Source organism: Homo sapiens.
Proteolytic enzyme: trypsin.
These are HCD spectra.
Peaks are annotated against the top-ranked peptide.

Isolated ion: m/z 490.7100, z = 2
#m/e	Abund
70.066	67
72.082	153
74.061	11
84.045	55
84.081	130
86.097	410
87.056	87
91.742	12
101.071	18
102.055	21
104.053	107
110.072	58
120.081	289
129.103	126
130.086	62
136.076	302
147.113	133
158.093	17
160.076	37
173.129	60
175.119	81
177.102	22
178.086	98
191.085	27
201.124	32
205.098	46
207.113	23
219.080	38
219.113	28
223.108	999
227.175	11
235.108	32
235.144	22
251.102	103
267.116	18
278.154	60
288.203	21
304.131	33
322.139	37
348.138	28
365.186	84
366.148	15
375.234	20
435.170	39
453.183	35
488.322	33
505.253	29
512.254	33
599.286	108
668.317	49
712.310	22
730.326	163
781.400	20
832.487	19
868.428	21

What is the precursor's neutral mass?
979.405 Da, where the mass equals 2 times (m/z − 1.00728).

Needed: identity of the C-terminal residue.
Lysine, symbol K.

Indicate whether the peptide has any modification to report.
The answer is no.

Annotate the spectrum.
223.11 → a(2)
136.08 → Y immonium
120.08 → F immonium
730.33 → y(6)
147.11 → y(1)
84.08 → K-NH3 immonium
129.10 → y(1)-H2O
599.29 → y(5)
104.05 → M immonium
251.10 → b(2)
365.19 → y(3)
130.09 → y(1)-NH3
278.15 → y(2)
219.08 → MS internal
322.14 → SFS internal
453.18 → MSFS internal
304.13 → SFS-H2O internal
512.25 → y(4)
235.11 → SF internal
348.14 → MSF-H2O internal
191.09 → MS-CO internal
207.11 → SF-CO internal
712.31 → y(6)-H2O
366.15 → MSF internal

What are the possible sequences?
SYMSFSMK
Estimated probability: 90%
Alternative assignments: none close

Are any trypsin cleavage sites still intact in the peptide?
Count: 0.

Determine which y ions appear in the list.
y1, y2, y3, y4, y5 and y6.

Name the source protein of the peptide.
Protein FAM3D (FAM3D, Q96BQ1), residues 25 to 32.

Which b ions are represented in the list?
b2.